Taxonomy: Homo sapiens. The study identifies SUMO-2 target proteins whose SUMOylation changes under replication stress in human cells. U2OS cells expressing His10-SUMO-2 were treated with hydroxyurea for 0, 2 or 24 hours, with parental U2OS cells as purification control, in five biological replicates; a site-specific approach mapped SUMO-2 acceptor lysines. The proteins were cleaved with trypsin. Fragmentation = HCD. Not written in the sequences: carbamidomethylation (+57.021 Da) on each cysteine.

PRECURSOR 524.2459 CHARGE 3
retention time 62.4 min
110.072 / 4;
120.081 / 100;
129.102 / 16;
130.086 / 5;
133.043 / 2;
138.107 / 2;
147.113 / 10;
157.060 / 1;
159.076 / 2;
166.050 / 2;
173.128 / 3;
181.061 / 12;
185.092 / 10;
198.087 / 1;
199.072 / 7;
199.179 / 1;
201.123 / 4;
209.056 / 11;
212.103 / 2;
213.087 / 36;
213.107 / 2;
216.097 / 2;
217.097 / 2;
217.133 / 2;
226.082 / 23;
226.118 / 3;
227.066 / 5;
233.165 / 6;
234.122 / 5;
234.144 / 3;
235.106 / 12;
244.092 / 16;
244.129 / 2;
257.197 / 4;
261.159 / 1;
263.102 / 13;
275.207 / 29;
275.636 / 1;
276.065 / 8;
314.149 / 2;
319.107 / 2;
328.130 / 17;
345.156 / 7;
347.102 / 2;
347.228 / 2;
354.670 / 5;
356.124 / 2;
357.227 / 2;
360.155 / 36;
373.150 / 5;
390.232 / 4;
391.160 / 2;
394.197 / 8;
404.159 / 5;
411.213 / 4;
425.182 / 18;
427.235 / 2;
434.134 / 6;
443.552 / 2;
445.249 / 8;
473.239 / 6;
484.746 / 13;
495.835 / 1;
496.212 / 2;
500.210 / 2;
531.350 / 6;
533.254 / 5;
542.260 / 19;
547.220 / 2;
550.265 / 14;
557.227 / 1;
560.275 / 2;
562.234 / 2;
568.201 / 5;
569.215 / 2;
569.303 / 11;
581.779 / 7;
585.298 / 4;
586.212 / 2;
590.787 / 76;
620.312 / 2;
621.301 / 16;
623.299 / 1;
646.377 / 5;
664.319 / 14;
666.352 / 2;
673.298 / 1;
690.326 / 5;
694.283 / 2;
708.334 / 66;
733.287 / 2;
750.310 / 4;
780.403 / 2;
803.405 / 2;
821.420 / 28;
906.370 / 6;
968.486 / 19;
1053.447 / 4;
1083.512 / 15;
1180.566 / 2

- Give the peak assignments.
  y1 at 147.113 | y2 at 275.207 | y2++ at 138.107 | y3 at 390.232 | y4 at 550.265 | y4++ at 275.636 | y5 at 621.301 | y6 at 708.334 | y6++ at 354.670 | y7 at 821.420 | y7++ at 411.213 | y8 at 968.486 | y8++ at 484.746 | y9 at 1083.512 | y9++ at 542.260 | y10 at 1180.566 | y10++ at 590.787 | y10+++ at 394.197 | y11++ at 664.319 | b2 at 244.092 | b3 at 391.160 | b6 at 750.310 | y1-H2O at 129.102 | y1-NH3 at 130.086 | y2-H2O at 257.197 | y6-H2O at 690.326 | y7-H2O at 803.405 | y9-H2O++ at 533.254 | y10-H2O++ at 581.779 | b2-H2O at 226.082 | b2-NH3 at 227.066 | b3-H2O at 373.150 | b5-NH3 at 586.212 | b6-NH3 at 733.287 | a2 at 216.097 | internal SA at 159.076 | internal LS-CO at 173.128 | internal PN[+0.9840]-CO at 185.092 | internal LS at 201.123 | internal PN[+0.9840] at 213.087 | internal FL-CO at 233.165 | internal N[+0.9840]F-CO at 235.106 | internal DK at 244.129 | internal FL at 261.159 | internal N[+0.9840]F at 263.102 | internal CD at 276.065 | internal SAC at 319.107 | internal ACD at 347.102 | internal FPN[+0.9840] at 360.155 | internal CDK at 404.159 | internal SACD at 434.134 | internal PN[+0.9840]FL at 473.239 | immonium F at 120.081 | immonium C(cam) at 133.043

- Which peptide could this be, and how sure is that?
  ENFPN[+0.9840]FLSACDKK 99%